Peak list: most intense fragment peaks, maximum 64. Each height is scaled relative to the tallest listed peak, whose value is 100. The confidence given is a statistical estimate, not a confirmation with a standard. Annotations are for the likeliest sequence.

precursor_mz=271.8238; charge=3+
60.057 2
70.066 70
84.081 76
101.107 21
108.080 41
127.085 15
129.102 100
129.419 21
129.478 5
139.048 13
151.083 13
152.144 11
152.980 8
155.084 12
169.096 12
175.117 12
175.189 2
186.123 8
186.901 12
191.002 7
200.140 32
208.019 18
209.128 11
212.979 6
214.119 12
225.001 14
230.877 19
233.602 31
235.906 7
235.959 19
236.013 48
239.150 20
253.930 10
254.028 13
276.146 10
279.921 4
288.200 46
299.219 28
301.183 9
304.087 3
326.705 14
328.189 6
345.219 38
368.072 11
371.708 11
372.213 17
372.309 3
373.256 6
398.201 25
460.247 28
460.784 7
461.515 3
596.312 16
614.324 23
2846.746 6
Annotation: 175.12 is y1 +R; 288.20 is y2 +L; 345.22 is y3 +G; 460.25 is y4 +N[Deamidated]; 614.32 is y6 +GP; 371.71 is y7++ +K; 200.14 is b2 +AK; 328.19 is y3-NH3; 239.15 is b3-H2O; 169.10 is b4-NH3++; 398.20 is int(KGPN[Deamidated]); 70.07 is immonium P; 84.08 is immonium K-NH3; 101.11 is immonium K
Peptide: AKGPN[Deamidated]GLR (confident, 99%)
PTMs: deamidation on N5; Formula: C34H60N12O11; Calculated mass: 812.4505 Da; Share of listed intensity explained: 41%; Bonds covered: 6 of 7; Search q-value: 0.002; From protein: PDK repeat-containing protein (SapgrDRAFT_0822, J1I2N2); Protein positions: 790-797; Measured neutral mass: 812.450 Da; Residues whose order the peaks leave open: G3-P4

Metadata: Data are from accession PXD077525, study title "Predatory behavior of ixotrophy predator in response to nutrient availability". The sample was prepared from Saprospira sp. CCB-QB6. The study examines how the marine filamentous predatory bacterium Saprospira sp. CCB-QB6, which preys on Vibrio parahaemolyticus, adapts its secreted proteins to nutrient availability. Secretomes from axenic cultures grown under low-nutrient conditions (where predation occurs) and high-nutrient conditions (where it does not) were compared by shotgun proteomics, with three replicates each. Digested with trypsin. How were the spectra acquired? On 6550 iFunnel Q-TOF LC/MS, using CID.